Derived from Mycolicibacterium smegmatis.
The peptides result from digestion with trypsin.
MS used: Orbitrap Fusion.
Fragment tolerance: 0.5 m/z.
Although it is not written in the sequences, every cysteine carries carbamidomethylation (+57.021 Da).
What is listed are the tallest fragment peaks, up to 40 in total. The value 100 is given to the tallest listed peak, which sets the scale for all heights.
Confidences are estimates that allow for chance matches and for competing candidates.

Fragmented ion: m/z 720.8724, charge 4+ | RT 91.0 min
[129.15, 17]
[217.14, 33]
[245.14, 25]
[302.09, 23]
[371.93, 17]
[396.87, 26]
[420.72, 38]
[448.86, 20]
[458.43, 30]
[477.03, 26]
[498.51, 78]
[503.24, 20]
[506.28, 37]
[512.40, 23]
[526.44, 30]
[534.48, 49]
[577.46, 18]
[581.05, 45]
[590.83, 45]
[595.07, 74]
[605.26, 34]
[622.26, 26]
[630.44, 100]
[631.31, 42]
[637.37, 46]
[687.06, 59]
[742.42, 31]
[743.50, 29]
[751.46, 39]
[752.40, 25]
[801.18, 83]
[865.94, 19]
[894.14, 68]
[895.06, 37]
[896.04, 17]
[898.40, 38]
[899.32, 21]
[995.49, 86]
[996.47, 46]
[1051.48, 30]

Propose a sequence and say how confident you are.
RAYDVHPLVHALLDEGVPFEEFQAK [near certain, 99%]

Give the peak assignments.
622.26 [y5], 751.46 [y6], 898.40 [y7], 995.49 [y8], 498.51 [y8(2+)], 506.28 [b4], 605.26 [b5], 742.42 [b6], 371.93 [b6(2+)], 477.03 [b8(2+)], 1051.48 [b9], 526.44 [b9(2+)], 595.07 [b10(2+)], 630.44 [b11(2+)], 687.06 [b12(2+)], 458.43 [b12(3+)], 801.18 [b14(2+)], 534.48 [b14(3+)], 865.94 [b15(2+)], 894.14 [b16(2+)], 129.15 [a1 or y1-18], 577.46 [b15(3+) or a5], 752.40 [y6+i], 899.32 [y7+i], 996.47 [y8+i]

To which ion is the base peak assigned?
You are looking at b11(2+) at m/z 630.44, which corresponds to the first 11 residues (RAYDVHPLVHA), charge 2+.

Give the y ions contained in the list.
y5, y6, y7 and y8.

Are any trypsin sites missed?
Missed after R1; count 1.

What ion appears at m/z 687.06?
The peak at m/z 687.06 belongs to b12(2+), i.e. the first 12 residues (RAYDVHPLVHAL), charge 2+.